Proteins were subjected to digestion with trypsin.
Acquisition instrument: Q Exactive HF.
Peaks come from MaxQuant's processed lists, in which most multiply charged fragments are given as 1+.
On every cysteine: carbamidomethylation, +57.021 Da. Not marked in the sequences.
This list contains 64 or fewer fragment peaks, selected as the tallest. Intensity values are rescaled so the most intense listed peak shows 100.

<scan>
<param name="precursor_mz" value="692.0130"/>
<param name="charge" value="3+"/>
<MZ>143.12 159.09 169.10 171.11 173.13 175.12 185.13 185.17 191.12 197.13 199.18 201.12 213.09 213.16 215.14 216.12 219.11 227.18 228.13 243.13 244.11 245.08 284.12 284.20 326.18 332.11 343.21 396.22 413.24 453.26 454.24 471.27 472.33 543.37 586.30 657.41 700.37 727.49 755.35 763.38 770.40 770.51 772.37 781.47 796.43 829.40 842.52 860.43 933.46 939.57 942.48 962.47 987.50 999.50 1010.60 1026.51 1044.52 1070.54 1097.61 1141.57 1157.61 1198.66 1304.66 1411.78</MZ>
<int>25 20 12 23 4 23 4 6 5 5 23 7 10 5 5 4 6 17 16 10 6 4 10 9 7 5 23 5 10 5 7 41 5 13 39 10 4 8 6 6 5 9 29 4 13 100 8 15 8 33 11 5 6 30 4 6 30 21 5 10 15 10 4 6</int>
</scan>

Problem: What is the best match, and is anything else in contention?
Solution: {"AVLEIDEYAAGLGWDQPAR": "99%"}

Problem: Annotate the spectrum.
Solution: a2 (143.12) | immonium W (159.09) | int PA (169.10) | b2 (171.11) | y1 (175.12) | int VL-CO (185.17) | int VL (213.16) | int LE-CO (215.14) | int GLG (228.13) | int LE (243.13) | int DE (245.08) | b3 (284.20) | y3-NH3 (326.18) | y3 (343.21) | b4 (413.24) | y4-H2O (453.26) | y4-NH3 (454.24) | y4 (471.27) | y5 (586.30) | y6-NH3 (755.35) | b7 (770.40) | y6 (772.37) | y7 (829.40) | b8 (933.46) | y8 (942.48) | y9 (999.50) | y10 (1070.54) | y11 (1141.57)

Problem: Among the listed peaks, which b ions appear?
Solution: b2, b3, b4, b7 and b8.

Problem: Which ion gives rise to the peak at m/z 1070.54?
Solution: The m/z 1070.54 peak is y10, meaning the last 10 residues (AGLGWDQPAR), charge 1+.

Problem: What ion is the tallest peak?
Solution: Assignment for m/z 829.40: y7, i.e. the last 7 residues (GWDQPAR), charge 1+.

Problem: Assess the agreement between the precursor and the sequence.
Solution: The theoretical value, m/z 692.0128, yields a relative error of +0.2 ppm.